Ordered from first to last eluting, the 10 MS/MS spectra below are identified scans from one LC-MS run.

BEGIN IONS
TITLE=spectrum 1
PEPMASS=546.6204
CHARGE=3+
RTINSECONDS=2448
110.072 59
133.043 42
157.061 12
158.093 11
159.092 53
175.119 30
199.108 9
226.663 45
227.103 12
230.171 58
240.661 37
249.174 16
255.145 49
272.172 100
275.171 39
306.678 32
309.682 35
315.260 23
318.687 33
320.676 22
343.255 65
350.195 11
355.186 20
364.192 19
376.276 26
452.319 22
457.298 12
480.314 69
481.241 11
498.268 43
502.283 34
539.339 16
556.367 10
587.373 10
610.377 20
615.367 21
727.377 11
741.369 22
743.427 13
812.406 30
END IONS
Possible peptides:
- [+229.1629]-LHC[+57.0215]SVAGWPEPR: 99%
Modified residues: a TMT 6/10/11-plex tag on the N-terminus and carbamidomethylation on C3
Monoisotopic mass: 1636.8347 Da
Precursor error: +2.9 ppm
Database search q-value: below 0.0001
Neutral mass: 1636.839 Da
Ion assignments:
110.07: imm H
133.04: imm C(cam)
158.09: y1-NH3
159.09: imm W
175.12: y1
199.11: internal PE-CO
227.10: internal PE
230.17: whole tag
240.66: b2^2
255.15: y2-NH3
272.17: y2
315.26: a1
320.68: b3^2
343.26: b1
355.19: b4-H2O^2
364.19: b4^2
452.32: a2
480.31: b2
481.24: y4-NH3
498.27: y4
727.38: b4
741.37: y6
812.41: y7
Probable second peptide in the scan: [+229.1629]-SQGLQNAVAYK[+229.1629] (3+), giving y1 376.28, b3 502.28, y2 539.34, y3 610.38, b4 615.37, b5 743.43

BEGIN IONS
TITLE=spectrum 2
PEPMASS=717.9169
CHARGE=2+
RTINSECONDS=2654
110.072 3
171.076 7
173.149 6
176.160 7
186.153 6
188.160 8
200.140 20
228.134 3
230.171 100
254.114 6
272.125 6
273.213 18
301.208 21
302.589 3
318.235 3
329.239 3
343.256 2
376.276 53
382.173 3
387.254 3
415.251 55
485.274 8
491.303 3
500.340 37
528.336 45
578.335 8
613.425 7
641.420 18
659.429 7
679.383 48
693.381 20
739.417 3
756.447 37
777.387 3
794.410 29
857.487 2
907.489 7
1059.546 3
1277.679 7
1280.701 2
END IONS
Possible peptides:
- [+229.1629]-QVALDTSDK[+229.1629]: 99%
Modified residues: a TMT 6/10/11-plex tag on the N-terminus and a TMT 6/10/11-plex tag on K9
Monoisotopic mass: 1433.8132 Da
Precursor error: +4.2 ppm
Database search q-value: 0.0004
Neutral mass: 1433.819 Da
Ion assignments:
230.17: whole tag
376.28: y1
491.30: y2
500.34: a3
528.34: b3
578.34: y3
613.43: a4
641.42: b4
679.38: y4
739.42: b5-NH3
756.45: b5
777.39: y5-NH3
794.41: y5
857.49: b6
907.49: y6
1059.55: b8

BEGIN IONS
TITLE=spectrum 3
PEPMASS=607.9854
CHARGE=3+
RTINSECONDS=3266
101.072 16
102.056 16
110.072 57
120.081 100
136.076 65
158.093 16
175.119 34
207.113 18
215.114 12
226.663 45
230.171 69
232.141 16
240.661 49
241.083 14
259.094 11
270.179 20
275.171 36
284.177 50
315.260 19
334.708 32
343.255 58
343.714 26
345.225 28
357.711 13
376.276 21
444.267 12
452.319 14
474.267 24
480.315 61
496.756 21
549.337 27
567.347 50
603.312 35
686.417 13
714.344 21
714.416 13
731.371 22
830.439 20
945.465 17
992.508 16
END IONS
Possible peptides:
- [+229.1629]-LHSFYDVQEEIGR: 99%
Modified residues: a TMT 6/10/11-plex tag on the N-terminus
Monoisotopic mass: 1820.9260 Da
Precursor error: +4.6 ppm
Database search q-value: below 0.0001
Neutral mass: 1820.934 Da
Ion assignments:
101.07: imm Q
102.06: imm E
110.07: imm H
120.08: imm F
136.08: imm Y
158.09: y1-NH3
175.12: y1
215.11: y2-NH3
230.17: whole tag
232.14: y2
240.66: b2^2
241.08: internal EE-H2O
259.09: internal EE
275.17: b3-H2O^2
284.18: b3^2
315.26: a1
343.26: b1
345.23: y3
357.71: b4^2
452.32: a2
474.27: y4
480.32: b2
496.76: b6^2
549.34: b3-H2O
567.35: b3
603.31: y5
686.42: a4
714.34: y6-NH3
714.42: b4
731.37: y6
830.44: y7
945.47: y8
992.51: b6

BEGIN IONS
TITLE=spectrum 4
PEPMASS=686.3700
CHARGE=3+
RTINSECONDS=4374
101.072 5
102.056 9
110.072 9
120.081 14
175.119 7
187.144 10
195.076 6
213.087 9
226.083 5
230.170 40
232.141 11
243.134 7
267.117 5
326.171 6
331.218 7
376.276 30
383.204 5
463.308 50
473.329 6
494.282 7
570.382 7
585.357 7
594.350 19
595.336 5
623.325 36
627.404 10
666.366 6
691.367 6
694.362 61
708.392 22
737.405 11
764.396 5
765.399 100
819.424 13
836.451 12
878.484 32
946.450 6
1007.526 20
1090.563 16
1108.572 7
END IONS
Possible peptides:
- [+229.1629]-TYEAALETIQNMSK[+229.1629]: 90%
Modified residues: a TMT 6/10/11-plex tag on the N-terminus and a TMT 6/10/11-plex tag on K14
Monoisotopic mass: 2056.0916 Da
Precursor error: -1.7 ppm
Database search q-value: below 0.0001
Neutral mass: 2056.088 Da
Ion assignments:
101.07: imm Q
102.06: imm E
230.17: whole tag
243.13: internal LE
331.22: b1
376.28: y1
463.31: y2
494.28: b2
594.35: y3
623.33: b3
666.37: a4
691.37: y4-NH3
694.36: b4
708.39: y4
737.41: a5
765.40: b5
819.42: y5-NH3
836.45: y5
878.48: b6
1007.53: b7
1090.56: b8-H2O
1108.57: b8

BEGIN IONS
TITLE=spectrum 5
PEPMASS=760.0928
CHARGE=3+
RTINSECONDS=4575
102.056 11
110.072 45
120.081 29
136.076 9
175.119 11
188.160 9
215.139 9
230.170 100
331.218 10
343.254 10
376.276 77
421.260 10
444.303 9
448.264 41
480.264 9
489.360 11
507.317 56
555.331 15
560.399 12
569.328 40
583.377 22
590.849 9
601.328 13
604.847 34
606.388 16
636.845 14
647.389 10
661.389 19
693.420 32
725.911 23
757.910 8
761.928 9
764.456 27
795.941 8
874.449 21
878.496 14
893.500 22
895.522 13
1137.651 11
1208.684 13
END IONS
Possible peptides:
- [+229.1629]-TIRPM[+15.9949]DIEAIEASVMK[+229.1629]: 99%
Modified residues: a TMT 6/10/11-plex tag on the N-terminus, oxidation on M5 and a TMT 6/10/11-plex tag on K16
Monoisotopic mass: 2277.2478 Da
Precursor error: +3.8 ppm
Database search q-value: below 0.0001
Neutral mass: 2277.257 Da
Ion assignments:
102.06: imm E
230.17: whole tag
331.22: b1
376.28: y1
444.30: b2
480.26: b6^2
507.32: y2
583.38: b3-NH3
601.33: b8^2
606.39: y3
636.85: b9^2
693.42: y4
757.91: b11^2
764.46: y5
893.50: y6
895.52: b6-CH4SO
1137.65: b8-CH4SO
1208.68: b9-CH4SO

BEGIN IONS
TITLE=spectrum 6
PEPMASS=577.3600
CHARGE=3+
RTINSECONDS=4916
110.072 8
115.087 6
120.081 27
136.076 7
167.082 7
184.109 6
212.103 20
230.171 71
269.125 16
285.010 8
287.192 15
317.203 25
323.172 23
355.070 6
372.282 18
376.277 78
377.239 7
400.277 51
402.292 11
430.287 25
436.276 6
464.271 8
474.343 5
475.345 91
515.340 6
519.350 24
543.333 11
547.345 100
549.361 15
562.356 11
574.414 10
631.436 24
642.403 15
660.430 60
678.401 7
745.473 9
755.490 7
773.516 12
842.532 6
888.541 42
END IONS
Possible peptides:
- [+229.1629]-GLFIIDPNGVVK[+229.1629]: 99%
Modified residues: a TMT 6/10/11-plex tag on the N-terminus and a TMT 6/10/11-plex tag on K12
Monoisotopic mass: 1729.0544 Da
Precursor error: +2.2 ppm
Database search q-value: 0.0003
Neutral mass: 1729.058 Da
Ion assignments:
120.08: imm F
184.11: internal PN-CO
212.10: internal PN
230.17: whole tag
269.13: internal PNG
287.19: b1
372.28: a2
376.28: y1
400.28: b2
475.35: y2
519.35: a3
547.35: b3
574.41: y3
631.44: y4
660.43: b4
745.47: y5
773.52: b5
842.53: y6
888.54: b6

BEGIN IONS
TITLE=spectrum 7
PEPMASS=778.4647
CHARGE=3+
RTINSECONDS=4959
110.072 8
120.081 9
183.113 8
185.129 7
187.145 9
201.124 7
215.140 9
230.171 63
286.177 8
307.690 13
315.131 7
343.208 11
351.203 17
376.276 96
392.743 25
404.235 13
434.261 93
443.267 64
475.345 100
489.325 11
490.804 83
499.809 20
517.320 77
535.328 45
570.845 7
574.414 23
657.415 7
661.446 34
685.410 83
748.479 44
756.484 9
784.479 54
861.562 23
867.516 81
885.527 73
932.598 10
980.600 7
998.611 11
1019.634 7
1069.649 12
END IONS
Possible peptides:
- [+229.1629]-SSLPAVTIAASSSALSSVVK[+229.1629]: 99%
Modified residues: a TMT 6/10/11-plex tag on the N-terminus and a TMT 6/10/11-plex tag on K20
Monoisotopic mass: 2332.3619 Da
Precursor error: +4.4 ppm
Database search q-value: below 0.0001
Neutral mass: 2332.372 Da
Ion assignments:
183.11: internal SL-H2O
185.13: internal IA
187.15: internal TI-CO
201.12: internal SL
215.14: internal TI
230.17: whole tag
286.18: internal TIA
376.28: y1
404.24: b2
475.35: y2
489.33: a3
517.32: b3
574.41: y3
657.42: a5
661.45: y4
685.41: b5
748.48: y5
756.48: a6
784.48: b6
861.56: y6
867.52: b7-H2O
885.53: b7
932.60: y7
980.60: b8-H2O
998.61: b8
1019.63: y8
1069.65: b9

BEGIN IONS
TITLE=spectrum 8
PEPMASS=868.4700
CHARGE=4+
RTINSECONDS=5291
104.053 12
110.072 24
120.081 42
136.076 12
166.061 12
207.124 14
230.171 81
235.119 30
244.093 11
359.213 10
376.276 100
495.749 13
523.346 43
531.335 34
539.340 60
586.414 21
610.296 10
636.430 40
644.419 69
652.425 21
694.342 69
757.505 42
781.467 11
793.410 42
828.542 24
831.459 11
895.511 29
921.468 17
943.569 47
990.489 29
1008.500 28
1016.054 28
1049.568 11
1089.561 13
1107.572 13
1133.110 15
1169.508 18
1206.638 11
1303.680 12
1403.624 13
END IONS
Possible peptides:
- [+229.1629]-WYDVQSVVPHPGSRPDSLEDDLILFK[+229.1629]: 90%
Modified residues: a TMT 6/10/11-plex tag on the N-terminus and a TMT 6/10/11-plex tag on K26
Monoisotopic mass: 3469.8288 Da
Precursor error: +6.4 ppm
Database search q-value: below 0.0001
Neutral mass: 3469.851 Da
Ion assignments:
110.07: imm H
120.08: imm F
136.08: imm Y
207.12: internal PH-CO
230.17: whole tag
235.12: internal PH
376.28: y1
523.35: y2
610.30: internal PGSRPD
636.43: y3
694.34: b3
793.41: b4
921.47: b5
990.49: b6-H2O
1008.50: b6
1016.05: y16^2
1089.56: b7-H2O
1107.57: b7
1133.11: y18^2
1206.64: b8
1303.68: b9

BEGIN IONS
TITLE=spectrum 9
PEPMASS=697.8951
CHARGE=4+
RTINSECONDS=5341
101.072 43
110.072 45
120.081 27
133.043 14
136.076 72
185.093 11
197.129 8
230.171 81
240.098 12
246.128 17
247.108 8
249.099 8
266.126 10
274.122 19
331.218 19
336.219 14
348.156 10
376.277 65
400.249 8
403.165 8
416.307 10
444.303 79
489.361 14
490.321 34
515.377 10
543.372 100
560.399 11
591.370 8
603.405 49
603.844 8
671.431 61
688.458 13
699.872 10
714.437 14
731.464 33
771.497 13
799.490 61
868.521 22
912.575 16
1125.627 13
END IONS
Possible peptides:
- [+229.1629]-TLVQQLYTTLC[+57.0215]IEQHQLNK[+229.1629]: 99%
Modified residues: a TMT 6/10/11-plex tag on the N-terminus, carbamidomethylation on C11 and a TMT 6/10/11-plex tag on K19
Monoisotopic mass: 2787.5359 Da
Precursor error: +5.5 ppm
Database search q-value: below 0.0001
Neutral mass: 2787.551 Da
Ion assignments:
101.07: imm Q
110.07: imm H
133.04: imm C(cam)
136.08: imm Y
230.17: whole tag
246.13: internal LC[+57.0215]-CO
266.13: internal QH
274.12: internal LC[+57.0215]
331.22: b1
376.28: y1
403.17: internal C[+57.0215]IE
416.31: a2
444.30: b2
490.32: y2
515.38: a3
543.37: b3
603.41: y3
671.43: b4
699.87: y9^2
714.44: y4-NH3
731.46: y4
771.50: a5
799.49: b5
868.52: y5
912.58: b6
1125.63: y7

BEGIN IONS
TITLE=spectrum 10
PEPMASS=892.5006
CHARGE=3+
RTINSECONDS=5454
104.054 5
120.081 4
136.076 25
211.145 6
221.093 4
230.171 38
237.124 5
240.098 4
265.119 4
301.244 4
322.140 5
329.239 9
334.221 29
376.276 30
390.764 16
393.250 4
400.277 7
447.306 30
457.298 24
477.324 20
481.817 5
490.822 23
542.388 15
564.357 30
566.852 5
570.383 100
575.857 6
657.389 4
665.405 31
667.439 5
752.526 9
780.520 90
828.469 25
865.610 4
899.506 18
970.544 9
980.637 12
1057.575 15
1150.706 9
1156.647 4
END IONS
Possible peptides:
- [+229.1629]-VAGLPLISSTYGMVSAAYTSTK[+229.1629]: 99%
Modified residues: a TMT 6/10/11-plex tag on the N-terminus and a TMT 6/10/11-plex tag on K22
Monoisotopic mass: 2674.4657 Da
Precursor error: +5.3 ppm
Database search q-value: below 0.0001
Neutral mass: 2674.480 Da
Ion assignments:
104.05: imm M
136.08: imm Y
211.15: internal LP
221.09: internal YG
230.17: whole tag
237.12: internal TY-CO
265.12: internal TY
301.24: a1
322.14: internal TYG
329.24: b1
376.28: y1
400.28: b2
457.30: b3
477.32: y2
542.39: a4
564.36: y3
570.38: b4
665.41: y4
667.44: b5
752.53: a6
780.52: b6
828.47: y5
899.51: y6
970.54: y7
980.64: b8
1057.58: y8
1150.71: b10-H2O
1156.65: y9

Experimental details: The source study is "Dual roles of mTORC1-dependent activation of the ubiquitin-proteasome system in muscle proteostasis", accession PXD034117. The sample is from Mus musculus. The sample: material: skeletal muscle. Proteolytic enzyme: trypsin. Acquisition was done on Q Exactive HF.